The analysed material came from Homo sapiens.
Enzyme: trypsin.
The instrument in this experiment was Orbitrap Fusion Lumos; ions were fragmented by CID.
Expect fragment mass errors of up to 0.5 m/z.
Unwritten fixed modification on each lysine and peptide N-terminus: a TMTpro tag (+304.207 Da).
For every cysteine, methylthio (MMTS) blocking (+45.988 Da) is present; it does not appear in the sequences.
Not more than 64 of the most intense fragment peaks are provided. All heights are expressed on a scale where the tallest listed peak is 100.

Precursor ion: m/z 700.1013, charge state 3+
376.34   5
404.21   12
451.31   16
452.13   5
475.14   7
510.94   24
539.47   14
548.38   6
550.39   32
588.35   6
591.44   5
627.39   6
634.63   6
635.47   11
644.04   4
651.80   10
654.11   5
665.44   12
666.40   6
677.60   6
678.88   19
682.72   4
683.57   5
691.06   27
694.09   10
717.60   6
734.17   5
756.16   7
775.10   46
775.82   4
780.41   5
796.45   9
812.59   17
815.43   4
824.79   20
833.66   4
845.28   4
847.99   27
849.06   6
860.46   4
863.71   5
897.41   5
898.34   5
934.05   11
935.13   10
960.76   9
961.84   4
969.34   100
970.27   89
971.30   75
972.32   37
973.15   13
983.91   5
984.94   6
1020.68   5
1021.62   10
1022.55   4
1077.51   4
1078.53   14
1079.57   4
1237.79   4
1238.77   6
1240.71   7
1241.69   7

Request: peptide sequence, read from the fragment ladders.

A neutral mass of 2097.282 Da follows from the precursor at m/z 700.1013 with charge 3+.

y ladder from the C-terminus, baseline water + proton = 19.018:
y1 451.31: +432.29 = K(+304.21)
y2 550.39: +99.08 = V
y3 665.44: +115.05 = D
y4 796.45: +131.01 = M
y6 1021.62: +225.17 = possibly P + Q (order not shown)
y7 1078.53: +56.91 = G
Final y -> MH+: 1019.76 = an open gap

b series, read from the N-terminus, starting from a proton (1.007):
b1 404.21: +403.20 = V with the terminal +304.21
b3 588.35: +184.14 = possibly A + L/I, or P + S (order not shown)
b4 1020.68: +432.33 = K(+304.21)

Together the steps give V[184.14 Da]KG[225.17 Da]MDVK, with each open stretch written as its mass.

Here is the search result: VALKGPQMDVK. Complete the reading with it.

AL accounts for the 184.14 gap (calc. 184.121).
PQ accounts for the 225.17 gap (calc. 225.111).
Calculated mass 2097.280 Da; observed 2097.282 Da.

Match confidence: 99%
Explained peaks:
  775.10 b9^2
  550.39 y2
  847.99 y10^2
  510.94 b4^2
  824.79 b10^2
  812.59 y9^2
  451.31 y1
  1078.53 y7
  539.47 b5^2
  404.21 b1
  665.44 y3
  651.80 b7^2
  694.09 precursor-18^3
  1021.62 y6
  796.45 y4
  756.16 y8^2
  588.35 b3
  717.60 b8^2
  666.40 y3 iso1
  376.34 a1
  1020.68 b4
  452.13 y1 iso1
  1022.55 y6 iso1
  1079.57 y7 iso1